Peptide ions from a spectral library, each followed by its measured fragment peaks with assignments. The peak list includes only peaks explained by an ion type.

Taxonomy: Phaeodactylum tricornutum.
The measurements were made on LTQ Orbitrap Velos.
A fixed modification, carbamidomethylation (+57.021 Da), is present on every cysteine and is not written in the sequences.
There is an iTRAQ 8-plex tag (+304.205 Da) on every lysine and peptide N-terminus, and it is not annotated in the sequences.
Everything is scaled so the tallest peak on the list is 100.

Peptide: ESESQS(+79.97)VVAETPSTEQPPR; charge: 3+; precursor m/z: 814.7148
171.111	5	VA internal
185.091	6	PS internal
201.086	12	AE internal
352.196	15	y3-NH3
369.223	25	y3
434.252	11	b1
456.230	16	y8++
497.280	13	y4
650.331	14	b3
737.355	7	b4
911.454	100	y8
934.435	61	b6-H3PO4
1012.502	21	y9
1033.504	47	b7-H3PO4
1132.568	14	b8-H3PO4
1141.552	20	y10
1142.540	12	y10 isotope
1194.562	8	y11-H2O
1212.579	32	y11
Reliability: 0.95

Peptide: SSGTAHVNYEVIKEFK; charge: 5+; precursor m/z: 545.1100
102.055	12	imm E
110.071	8	imm H
136.076	15	imm Y
278.113	3	NY internal
299.696	4	y2++
305.215	6	whole tag
407.155	3	NYE internal
423.223	31	b6++
451.314	32	y1
472.757	16	b7++
520.776	3	b8-H2O++
529.778	62	b8++
562.346	6	KE internal
580.365	41	y4++
598.383	24	y2
611.311	42	b9++
636.909	17	y5++
665.707	11	b13+++
666.826	3	b10-H2O++
667.319	6	b10-NH3++
675.434	3	IKE internal
675.832	100	b10++
686.441	11	y6++
708.381	14	b5
709.423	5	y3-H2O
716.358	3	b11-H2O++
716.852	3	b11-NH3++
725.366	36	b11++
727.426	15	y3
845.439	8	b6
944.507	5	b7
Reliability: 0.99

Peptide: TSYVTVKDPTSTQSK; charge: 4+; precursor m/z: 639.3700
136.076	20	imm Y
305.215	6	whole tag
451.315	32	y1
475.277	9	b2-H2O
493.289	12	b2
526.796	7	y7++
538.347	62	y2
548.334	15	KD internal
628.360	6	a3
647.396	6	VKD internal
656.354	49	b3
666.408	19	y3
694.421	38	b7++
742.925	6	b8-H2O++
748.449	14	TVKD internal
751.935	100	b8++
755.419	20	b4
767.452	10	y4
800.459	24	b9++
838.459	22	b5-H2O
841.984	11	b10-H2O++
850.984	19	b10++
854.488	10	y5
856.470	14	b5
885.494	12	b11-H2O++
900.516	26	y11++
936.024	10	b12-H2O++
955.534	8	b6
1052.585	10	y7
Reliability: 0.99

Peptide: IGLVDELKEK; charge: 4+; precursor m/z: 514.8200
102.055	9	imm E
215.102	11	VD internal
217.082	4	DE-CO internal
245.077	17	DE internal
305.215	12	whole tag
338.221	3	y3+++
344.146	7	VDE internal
385.208	5	GLVD internal
418.294	22	b1
451.315	29	y1
475.315	78	b2
506.831	73	y3++
560.404	14	a3
562.347	13	y2-H2O
563.373	30	y4++
580.357	49	y2
588.399	100	b3
618.888	7	y5-H2O++
627.895	27	y5++
675.433	4	ELK internal
676.401	6	y6-H2O++
685.408	87	y6++
687.468	17	b4
734.942	28	y7++
738.961	6	b8++
790.458	7	DELK internal
794.473	3	b9-H2O++
802.494	28	b5
819.996	5	y9++
931.537	38	b6
Reliability: 0.99

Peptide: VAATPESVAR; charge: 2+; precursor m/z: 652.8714
112.086	21	imm R-NH3
143.118	7	VA-CO internal
157.107	8	y1-H2O
158.092	19	y1-NH3
171.112	7	VA internal
175.118	100	y1
199.106	11	TP internal
227.102	23	PE internal
229.128	15	y2-NH3
246.157	7	y2
296.124	14	PES-H2O internal
305.206	17	whole tag
314.134	16	PES internal
328.186	7	y3-NH3
376.284	11	a1
404.277	33	b1
413.200	10	PESV internal
415.223	9	y4-NH3
432.255	37	y4
475.312	13	b2
546.348	15	b3
561.307	18	y5
629.386	8	b4-H2O
641.324	10	y6-NH3
647.388	13	b4
658.348	44	y6
759.395	7	y7
830.431	18	y8
901.474	59	y9
Reliability: 0.99

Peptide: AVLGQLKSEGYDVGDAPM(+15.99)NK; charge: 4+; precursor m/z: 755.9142
245.095	13	PM(+15.99) internal
305.213	4	whole tag
336.120	3	GYD internal
356.702	3	y3++
359.137	3	PM(+15.99)N internal
373.227	12	y4-CH4SO++
376.247	11	b1
396.712	6	y4-NH3++
405.226	100	y4++
440.748	4	y5++
451.314	18	y1
475.315	12	b2
548.336	3	y2-NH3
565.358	24	y2
588.399	12	b3
645.420	3	b4
648.395	5	y3-CH4SO
659.933	20	b7++
703.447	4	b8++
712.394	10	y3
745.448	16	y4-CH4SO
767.971	9	b9++
773.477	7	b5
796.475	7	b10++
809.446	26	y4
878.016	7	b11++
886.571	5	b6
935.528	46	b12++
985.061	8	b13++
1013.582	3	b14++
1052.535	6	y7
1062.584	3	b15-NH3++
1071.085	56	b15++
1097.610	3	b16-H2O++
1106.605	29	b16++
Reliability: 0.98